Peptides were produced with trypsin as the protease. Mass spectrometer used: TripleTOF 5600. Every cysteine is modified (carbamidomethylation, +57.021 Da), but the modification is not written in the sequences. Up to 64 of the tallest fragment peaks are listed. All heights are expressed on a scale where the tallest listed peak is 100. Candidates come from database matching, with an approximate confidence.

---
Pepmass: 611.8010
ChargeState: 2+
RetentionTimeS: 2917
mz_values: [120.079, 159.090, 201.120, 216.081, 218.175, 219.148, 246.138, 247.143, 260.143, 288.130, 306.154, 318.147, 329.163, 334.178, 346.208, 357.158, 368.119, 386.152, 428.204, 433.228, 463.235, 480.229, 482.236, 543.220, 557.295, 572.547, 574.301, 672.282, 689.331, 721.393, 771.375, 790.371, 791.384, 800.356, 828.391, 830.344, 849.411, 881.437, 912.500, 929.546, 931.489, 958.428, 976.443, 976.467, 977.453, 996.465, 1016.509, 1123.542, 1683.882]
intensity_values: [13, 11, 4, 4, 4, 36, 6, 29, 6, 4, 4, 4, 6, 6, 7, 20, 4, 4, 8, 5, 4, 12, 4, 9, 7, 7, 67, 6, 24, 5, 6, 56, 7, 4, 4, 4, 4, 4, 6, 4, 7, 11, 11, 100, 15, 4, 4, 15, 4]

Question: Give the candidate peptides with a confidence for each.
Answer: VFWTDPMQAK
Confidence: 99%

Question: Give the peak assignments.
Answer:
- 120.08: immonium F
- 159.09: immonium W
- 201.12: y_2-17
- 219.15: a_2
- 247.14: b_2
- 346.21: y_3
- 357.16: internal-PMQ
- 433.23: b_3
- 574.30: y_5
- 689.33: y_6
- 790.37: y_7
- 958.43: y_8-18
- 976.47: y_8
- 1123.54: y_9

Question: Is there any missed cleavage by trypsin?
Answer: Count: 0.

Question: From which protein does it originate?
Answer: Low-density lipoprotein receptor-related protein 2 (Lrp2, A2ARV4), residues 437 to 446.

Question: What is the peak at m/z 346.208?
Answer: Assignment for m/z 346.208: y_3, i.e. the last 3 residues (QAK), charge 1+.

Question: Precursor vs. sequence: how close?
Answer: The error is +1.8 ppm, given a calculated m/z of 611.7999.